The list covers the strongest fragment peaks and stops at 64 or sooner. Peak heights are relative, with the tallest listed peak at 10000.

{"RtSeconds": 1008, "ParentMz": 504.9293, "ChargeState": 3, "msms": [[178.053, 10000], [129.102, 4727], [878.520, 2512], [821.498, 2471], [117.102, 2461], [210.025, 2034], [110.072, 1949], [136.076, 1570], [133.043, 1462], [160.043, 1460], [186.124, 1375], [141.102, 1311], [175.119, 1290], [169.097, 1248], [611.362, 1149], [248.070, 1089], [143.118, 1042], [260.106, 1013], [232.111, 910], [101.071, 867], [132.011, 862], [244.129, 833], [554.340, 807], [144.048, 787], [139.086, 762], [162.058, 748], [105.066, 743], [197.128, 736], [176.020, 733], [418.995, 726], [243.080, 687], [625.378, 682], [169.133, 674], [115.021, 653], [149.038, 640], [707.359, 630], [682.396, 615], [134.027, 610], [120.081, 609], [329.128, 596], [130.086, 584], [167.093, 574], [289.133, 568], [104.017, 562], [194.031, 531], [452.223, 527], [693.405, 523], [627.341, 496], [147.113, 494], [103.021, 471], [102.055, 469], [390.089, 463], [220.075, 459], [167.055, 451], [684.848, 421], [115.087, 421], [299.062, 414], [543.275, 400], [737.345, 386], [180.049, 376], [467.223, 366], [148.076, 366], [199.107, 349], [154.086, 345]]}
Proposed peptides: {"VC[Carbamidomethyl]SC[Carbamidomethyl]K[Carbamidomethyl]PVAPRPGK": "speculative, 35%"}
Annotated peaks: 147.11 = y1, 554.34 = y5, 625.38 = y6, 821.50 = y8, 627.34 = y11^2, 707.36 = y12^2, 260.11 = b2, 129.10 = y1-H2O, 130.09 = y1-NH3, 186.12 = y2-H2O, 329.13 = b3-H2O, 232.11 = a2, 133.04 = immonium C(cam)

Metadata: The sample was obtained from Macrostomum lignano. Conditions of this sample: strain: DV1; material: adhesive footprints. The proteins underwent trypsin digestion. The spectra come from Q Exactive, and fragmentation was by HCD.